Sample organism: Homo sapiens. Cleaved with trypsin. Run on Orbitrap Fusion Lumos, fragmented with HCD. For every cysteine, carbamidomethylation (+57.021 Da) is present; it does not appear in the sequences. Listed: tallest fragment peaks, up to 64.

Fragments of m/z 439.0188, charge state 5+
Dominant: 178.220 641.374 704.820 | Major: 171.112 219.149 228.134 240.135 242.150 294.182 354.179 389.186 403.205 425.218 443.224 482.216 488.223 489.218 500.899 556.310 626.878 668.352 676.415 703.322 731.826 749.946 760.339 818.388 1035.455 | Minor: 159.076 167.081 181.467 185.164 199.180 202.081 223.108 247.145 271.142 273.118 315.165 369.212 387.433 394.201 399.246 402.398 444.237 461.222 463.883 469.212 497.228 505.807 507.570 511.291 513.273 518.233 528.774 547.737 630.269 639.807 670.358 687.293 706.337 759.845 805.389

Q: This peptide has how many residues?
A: 18 residues in total.

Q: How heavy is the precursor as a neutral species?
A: Computed: 2190.058 Da. Method: (m/z − 1.00728) × 5.

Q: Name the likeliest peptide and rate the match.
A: {"VAASNIVQMK(+114.04)DDHDKMFK": "99%"}

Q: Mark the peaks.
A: 171.112 (b2) | 242.150 (b3) | 273.118 (int. ASN) | 294.182 (y2) | 315.165 (int. SNI) | 394.201 (y6-H2O²⁺) | 403.205 (y6²⁺) | 425.218 (y3) | 443.224 (b5) | 518.233 (y8²⁺) | 556.310 (b6) | 668.352 (y5) | 704.820 (y10²⁺) | 759.845 (y11-H2O²⁺) | 760.339 (y11-NH3²⁺) | 818.388 (y12²⁺) | 1035.455 (y8)

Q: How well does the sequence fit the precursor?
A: The mass error is +0.7 ppm, as the calculated m/z is 439.0185.

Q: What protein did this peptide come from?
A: Proteasome subunit beta type-2 (PSMB2, P49721), residues 20 to 37.